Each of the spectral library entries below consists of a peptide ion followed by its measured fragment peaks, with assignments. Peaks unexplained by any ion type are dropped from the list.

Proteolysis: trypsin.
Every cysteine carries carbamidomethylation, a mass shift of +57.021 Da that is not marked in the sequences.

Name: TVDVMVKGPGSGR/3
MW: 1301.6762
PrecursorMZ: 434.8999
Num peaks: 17
104.053 11 imm M
173.129 100 a2
175.119 19 y1
201.124 22 b2
316.149 5 b3
329.686 10 y7++
346.142 16 internal DVM
379.218 4 y8++
444.741 11 y9++
473.247 9 y5
494.274 9 y10++
530.268 42 y6
551.788 28 y11++
592.322 5 y12-H2O++
658.363 23 y7
757.436 12 y8
888.467 6 y9
Confidence: 99%

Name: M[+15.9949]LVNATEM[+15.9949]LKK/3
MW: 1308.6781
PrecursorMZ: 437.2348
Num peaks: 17
102.055 23 imm E
104.053 18 imm M
129.102 100 y1-H2O
130.086 37 y1-NH3
147.113 81 y1
233.132 45 a2
261.124 12 b2
410.234 17 b4-CH4SO
415.898 20 prec-CH4SO+++
475.752 23 y8++
481.274 16 b5-CH4SO
525.282 11 y9++
535.324 12 y4
600.368 12 y5-CH4SO
647.336 13 y5-NH3
664.366 15 y5
765.413 11 y6
Confidence: 99%